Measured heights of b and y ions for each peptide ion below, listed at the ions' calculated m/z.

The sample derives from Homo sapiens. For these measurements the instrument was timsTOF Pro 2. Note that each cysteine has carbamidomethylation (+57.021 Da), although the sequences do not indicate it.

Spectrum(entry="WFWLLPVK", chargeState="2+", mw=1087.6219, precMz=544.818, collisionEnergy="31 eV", x=[246.181,334.155,343.234,456.318,520.234,569.402,633.318,755.481,902.550,942.524], relInt=[53,47,100,42,36,4,9,38,84,38], annotation=["y2","b2","y3","y4","b3","y5","b4","y6","y7","b7"])

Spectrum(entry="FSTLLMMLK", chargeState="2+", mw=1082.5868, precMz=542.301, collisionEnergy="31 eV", x=[260.197,391.237,522.278,635.362,748.446,849.494,936.526], relInt=[89,63,100,90,65,68,60], annotation=["y2","y3","y4","y5","y6","y7","y8"])

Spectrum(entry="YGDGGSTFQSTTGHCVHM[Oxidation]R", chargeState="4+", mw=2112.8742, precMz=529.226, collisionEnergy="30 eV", x=[322.154,428.189,450.162,459.213,507.224,557.748,558.282,601.264,638.242,665.293,718.312,785.310,855.371,1013.440], relInt=[34,37,22,16,33,49,86,100,49,42,35,23,29,24], annotation=["y2","y6 2+","b5","y3","y8 2+","y9 2+","y4","y10 2+","b7","y11 2+","y5","b8","y6","y8"])

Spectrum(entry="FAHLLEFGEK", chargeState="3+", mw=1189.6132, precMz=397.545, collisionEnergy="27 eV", x=[356.172,469.256,480.245,582.340,722.372,835.456], relInt=[76,85,100,60,35,41], annotation=["b3","b4","y4","b5","y6","y7"])

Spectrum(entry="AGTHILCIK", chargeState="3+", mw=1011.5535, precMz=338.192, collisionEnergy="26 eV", x=[260.197,367.172,392.231,420.228,533.312,593.341,646.396,783.455], relInt=[36,36,42,73,47,27,100,44], annotation=["y2","b4","y6 2+","y3","y4","b6","y5","y6"])

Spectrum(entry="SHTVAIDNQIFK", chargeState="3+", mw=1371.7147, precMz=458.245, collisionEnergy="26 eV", x=[294.181,326.146,419.706,425.214,496.251,535.324,609.336,649.367,724.362,764.394,948.515,966.464], relInt=[41,50,41,38,100,33,44,39,32,58,25,18], annotation=["y2","b3","b8 2+","b4","b5","y4","b6","y5","b7","y6","y8","b9"])

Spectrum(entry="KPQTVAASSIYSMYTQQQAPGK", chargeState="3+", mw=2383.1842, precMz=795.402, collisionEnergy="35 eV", x=[204.134,301.187,354.214,372.224,455.261,492.280,500.283,510.759,554.330,573.811,576.279,617.327,619.795,625.367,628.341,682.848,696.404,701.327,756.400,764.379,783.436,814.903,857.448,870.468,880.420,942.962,983.552,1006.991,1015.996,1020.511,1042.510,1146.615,1151.551,1233.647,1238.583,1364.688,1514.731], relInt=[69,65,67,83,38,58,41,61,38,57,80,69,90,42,64,61,65,58,65,59,62,45,82,92,46,50,82,38,5,26,100,38,33,46,5,37,34], annotation=["y2","y3","b3","y4","b4","b10 2+","y5","y9 2+","b5","b11 2+","y10 2+","b12 2+","y11 2+","b6","y6","b13 2+","b7","y12 2+","y7","b14 2+","b8","b15 2+","y8","b9","y16 2+","b17 2+","b10","b18 2+","y19 2+","y9","b19 2+","b11","y10","b12","y11","b13","y13"])

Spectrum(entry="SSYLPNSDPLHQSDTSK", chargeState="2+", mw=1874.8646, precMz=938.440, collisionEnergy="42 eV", x=[338.135,451.219,537.251,665.310,864.373,915.453,1012.506,1425.661,1426.660], relInt=[100,99,87,95,69,69,95,19,73], annotation=["b3","b4","y5","y6","b8","y8","y9","y13","b13"])

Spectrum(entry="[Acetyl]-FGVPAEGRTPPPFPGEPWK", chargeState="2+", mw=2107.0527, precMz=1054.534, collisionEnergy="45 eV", x=[346.176,616.309,1054.532,1054.536,1252.636], relInt=[17,16,93,100,17], annotation=["b3","y5","b10","y9","y11"])

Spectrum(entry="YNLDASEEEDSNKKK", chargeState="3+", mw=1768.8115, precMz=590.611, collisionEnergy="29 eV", x=[275.208,278.114,597.286,632.804,690.318,719.405,746.860,803.881], relInt=[63,55,49,100,68,63,69,84], annotation=["y2","b2","y10 2+","y11 2+","y12 2+","y6","y13 2+","y14 2+"])

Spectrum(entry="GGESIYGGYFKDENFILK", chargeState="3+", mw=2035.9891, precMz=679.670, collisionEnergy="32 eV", x=[260.197,331.125,444.209,607.272,634.392,658.848,687.359,715.869,763.435,797.401,853.943,878.462,897.459,961.980,1006.557,1153.625], relInt=[30,52,28,39,25,26,35,100,29,76,41,34,47,42,33,23], annotation=["y2","b4","b5","b6","y5","y10 2+","y11 2+","y12 2+","y6","y13 2+","y14 2+","y7","y15 2+","y16 2+","y8","y9"])

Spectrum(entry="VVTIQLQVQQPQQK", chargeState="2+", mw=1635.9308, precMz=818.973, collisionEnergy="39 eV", x=[199.144,275.171,300.192,413.276,500.283,541.334,628.341,654.419,756.400,782.477,855.468,881.545,983.527,1009.604,1096.611,1137.663,1224.670,1337.754,1362.774,1438.801], relInt=[34,27,67,43,100,25,52,45,12,13,9,22,11,18,64,22,41,4,13,9], annotation=["b2","y2","b3","b4","y4","b5","y5","b6","y6","b7","y7","b8","y8","b9","y9","b10","y10","y11","b12","y12"])

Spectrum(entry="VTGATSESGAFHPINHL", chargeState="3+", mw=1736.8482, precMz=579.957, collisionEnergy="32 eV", x=[201.123,269.161,383.204,439.238,496.288,546.783,593.341,611.304,654.820,705.344,730.399,740.863,769.373,819.897,948.505,1005.526,1092.558,1221.601], relInt=[55,35,10,49,26,35,100,43,28,78,26,42,38,52,16,16,24,28], annotation=["b2","y2","y3","y7 2+","y4","y10 2+","y5","y11 2+","y12 2+","y13 2+","y6","y14 2+","y15 2+","y16 2+","y8","y9","y10","y11"])

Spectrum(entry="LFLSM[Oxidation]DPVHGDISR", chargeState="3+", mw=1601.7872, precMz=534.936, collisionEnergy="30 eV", x=[261.160,342.675,375.235,440.735,490.262,547.283,571.767,671.825,684.342,880.464,995.490], relInt=[4,58,60,57,42,38,66,92,100,65,40], annotation=["b2","y6 2+","y3","y8 2+","y4","y5","y10 2+","y12 2+","y6","y8","y9"])